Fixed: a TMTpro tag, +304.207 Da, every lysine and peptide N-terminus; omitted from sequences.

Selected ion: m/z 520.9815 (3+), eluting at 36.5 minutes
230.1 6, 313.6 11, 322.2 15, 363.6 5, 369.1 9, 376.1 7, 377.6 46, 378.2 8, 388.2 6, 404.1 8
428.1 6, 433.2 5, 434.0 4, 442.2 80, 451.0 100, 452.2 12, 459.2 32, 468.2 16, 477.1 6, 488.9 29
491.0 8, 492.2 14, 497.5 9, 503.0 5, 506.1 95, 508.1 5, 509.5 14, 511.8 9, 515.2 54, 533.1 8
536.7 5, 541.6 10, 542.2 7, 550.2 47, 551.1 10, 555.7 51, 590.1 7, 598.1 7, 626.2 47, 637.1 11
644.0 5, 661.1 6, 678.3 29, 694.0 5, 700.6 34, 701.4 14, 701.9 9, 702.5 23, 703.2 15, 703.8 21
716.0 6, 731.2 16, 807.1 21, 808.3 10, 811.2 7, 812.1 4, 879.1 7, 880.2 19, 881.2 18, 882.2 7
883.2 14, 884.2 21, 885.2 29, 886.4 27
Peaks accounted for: 451.0 y1; 506.1 b6++; 442.2 b5++; 555.7 b7++; 550.2 y2; 626.2 b3; 377.6 b4++; 678.3 y3; 807.1 y4; 468.2 y5++; 883.2 b5; 452.2 y1 13C; 313.6 b3++; 808.3 y4 13C; 551.1 y2 13C; 533.1 y2-NH3; 404.1 y4++; 376.1 b1; 598.1 a3; 661.1 y3-NH3; 536.7 y6++
Rank 1: ALHQEQVK
Confidence: 0.99
Chemical formula: C57[13C]14H119N15[15N]4O19
Mass error: -3.5 ppm
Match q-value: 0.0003
Observed mass: 1559.923 Da

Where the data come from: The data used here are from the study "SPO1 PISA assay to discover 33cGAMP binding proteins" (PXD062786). Organism of origin: Bacillus phage SPO1. Sample conditions: material: phage-infected cell lysate; extract: soluble protein after heat treatment (PISA); multiplexed conditions: buffer control, 3′3′-cGAMP 200 µM, 3′3′-cGG 200 µM; heat gradient 48–58 °C. enzyme=trypsin. The spectra come from Orbitrap Eclipse, and fragmentation was by CID. Fragment masses are of low resolution, good to about 0.5 m/z.